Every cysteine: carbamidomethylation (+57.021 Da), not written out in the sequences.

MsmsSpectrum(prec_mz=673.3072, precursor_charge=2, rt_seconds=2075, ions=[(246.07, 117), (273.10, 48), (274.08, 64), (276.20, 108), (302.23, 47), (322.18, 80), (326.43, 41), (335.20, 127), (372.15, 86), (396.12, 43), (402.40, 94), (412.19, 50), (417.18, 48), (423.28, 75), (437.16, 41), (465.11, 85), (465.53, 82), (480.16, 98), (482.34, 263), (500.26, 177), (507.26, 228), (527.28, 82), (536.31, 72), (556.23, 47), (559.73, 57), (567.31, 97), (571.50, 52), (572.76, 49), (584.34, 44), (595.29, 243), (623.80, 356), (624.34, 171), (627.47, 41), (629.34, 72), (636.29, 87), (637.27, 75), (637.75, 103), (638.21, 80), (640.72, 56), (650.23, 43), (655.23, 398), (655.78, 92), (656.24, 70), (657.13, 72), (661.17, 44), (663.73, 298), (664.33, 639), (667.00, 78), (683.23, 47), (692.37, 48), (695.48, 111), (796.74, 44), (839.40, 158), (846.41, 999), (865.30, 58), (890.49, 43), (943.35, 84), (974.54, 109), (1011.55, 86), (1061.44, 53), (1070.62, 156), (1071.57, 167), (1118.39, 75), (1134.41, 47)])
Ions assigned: y2 335.20; b5 372.15; b6-H2O 482.34; b6 500.26; y4 507.26; y11 2+ 595.29; y5 636.29; p-H2O 2+ 664.33; b8-H2O 692.37; b9 839.40; y7 846.41; y8 974.54; b11 1011.55; y9 1061.44
Candidate sequences:
#1 GVAGSQPLEGDCR [0.99]
Modified residues: only the fixed ones | Precursor mass error: -7.0 ppm | Intensity explained: 42% | Cleavages seen: 7 of 12 | Protein: Beta-galactosidase (AB1Y20_018926, A0AB34JTP6) | Protein positions: 830-842 | Protein's organism: Prymnesium parvum | Neutral mass: 1344.600 Da | Order taken from the database: G1-V2, A3-G4, P7-L8, G10-D11, C12-R13

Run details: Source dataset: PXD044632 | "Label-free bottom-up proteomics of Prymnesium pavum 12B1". This sample is of Prymnesium parvum origin. Conditions of this sample: strain: 12B1; material: lyophilized cell pellet; extract: tryptic peptides (urea/SDS lysate). Proteins were subjected to digestion with trypsin. Fragmentation was carried out by CID, with Orbitrap Fusion as the instrument. Fragments were measured at unit resolution, so match them within 0.5 m/z.